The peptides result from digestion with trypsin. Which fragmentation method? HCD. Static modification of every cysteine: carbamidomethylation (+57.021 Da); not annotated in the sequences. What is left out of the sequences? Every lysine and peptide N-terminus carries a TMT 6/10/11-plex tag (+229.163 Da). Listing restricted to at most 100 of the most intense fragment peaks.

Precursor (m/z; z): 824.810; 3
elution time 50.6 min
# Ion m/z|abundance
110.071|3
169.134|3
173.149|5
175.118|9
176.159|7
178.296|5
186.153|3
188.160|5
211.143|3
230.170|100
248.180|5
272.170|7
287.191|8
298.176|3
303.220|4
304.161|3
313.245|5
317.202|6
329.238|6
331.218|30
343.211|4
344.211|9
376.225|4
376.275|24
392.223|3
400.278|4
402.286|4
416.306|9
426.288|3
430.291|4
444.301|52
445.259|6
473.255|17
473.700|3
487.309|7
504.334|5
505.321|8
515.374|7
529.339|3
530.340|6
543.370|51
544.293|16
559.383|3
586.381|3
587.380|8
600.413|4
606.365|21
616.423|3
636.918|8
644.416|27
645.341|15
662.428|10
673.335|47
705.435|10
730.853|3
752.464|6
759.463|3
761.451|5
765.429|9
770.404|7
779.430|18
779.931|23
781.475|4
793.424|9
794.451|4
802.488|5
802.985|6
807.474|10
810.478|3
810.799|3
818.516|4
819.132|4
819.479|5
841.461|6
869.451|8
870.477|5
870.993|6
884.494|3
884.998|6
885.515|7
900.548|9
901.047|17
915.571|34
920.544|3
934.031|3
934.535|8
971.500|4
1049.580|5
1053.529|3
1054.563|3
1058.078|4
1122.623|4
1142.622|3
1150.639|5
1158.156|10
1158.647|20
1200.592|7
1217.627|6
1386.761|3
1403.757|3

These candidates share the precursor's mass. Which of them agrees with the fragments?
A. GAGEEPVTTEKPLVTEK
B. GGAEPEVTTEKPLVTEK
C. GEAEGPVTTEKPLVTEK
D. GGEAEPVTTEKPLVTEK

Choice D (GGEAEPVTTEKPLVTEK).

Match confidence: very strong, 99%
Marked peaks: 376.275 is y1, 505.321 is y2, 606.365 is y3, 705.435 is y4, 818.516 is y5, 915.571 is y6, 636.918 is y7(2+), 802.488 is y10(2+), 900.548 is y12(2+), 287.191 is b1, 344.211 is b2, 473.255 is b3, 544.293 is b4, 673.335 is b5, 869.451 is b7, 1200.592 is b10, 779.430 is b11(2+), 884.494 is b13(2+), 934.031 is b14(2+), 487.309 is y2-18, 445.259 is a3, 645.341 is a5, 841.461 is a7, 819.132 is prec-17(3+), 298.176 is internal PVT, 230.170 is intact tag, 779.931 is b11(2+)+i, 802.985 is y10(2+)+i, 884.998 is b13(2+)+i, 901.047 is y12(2+)+i